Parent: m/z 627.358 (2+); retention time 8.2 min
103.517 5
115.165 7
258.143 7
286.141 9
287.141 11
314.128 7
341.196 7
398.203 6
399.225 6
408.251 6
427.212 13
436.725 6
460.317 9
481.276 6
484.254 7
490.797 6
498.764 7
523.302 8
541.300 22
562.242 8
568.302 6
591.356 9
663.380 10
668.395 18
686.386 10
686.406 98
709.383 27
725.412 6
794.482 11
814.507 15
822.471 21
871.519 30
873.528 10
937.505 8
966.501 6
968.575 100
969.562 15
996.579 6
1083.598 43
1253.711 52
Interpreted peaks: 258.143 [a2]; 286.141 [b2]; 398.203 [int DPGK]; 460.317 [y4]; 568.302 [b5]; 668.395 [y6-18]; 686.406 [y6]; 814.507 [y7]; 871.519 [y8]; 968.575 [y9]; 1083.598 [y10]; 1253.711 [prec]
Likeliest peptide: [Carbamidomethyl]-LDPGKPESILK, probable
Mods: carbamidomethylation on the N-terminus
Formula: C56H96N14O18
Calculated mass: 1252.7027 Da
Share of listed intensity explained: 59%
Backbone bonds with an ion: 6 of 10
Source protein: LRP chaperone MESD (Mesd, Q9ERE7)
Location: 87-97
Taxon: Mus musculus
Precursor neutral mass: 1252.701 Da
Residues whose order the peaks leave open: P6-E7, S8-K11

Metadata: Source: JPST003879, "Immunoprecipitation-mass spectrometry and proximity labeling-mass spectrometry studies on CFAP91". Organism(s): Mus musculus. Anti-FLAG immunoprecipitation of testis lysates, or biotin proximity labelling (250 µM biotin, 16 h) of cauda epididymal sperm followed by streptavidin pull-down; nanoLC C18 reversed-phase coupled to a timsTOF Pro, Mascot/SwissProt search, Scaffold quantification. Conditions of this sample: method: nanoLC-MS/MS, timsTOF Pro. The digestion used trypsin.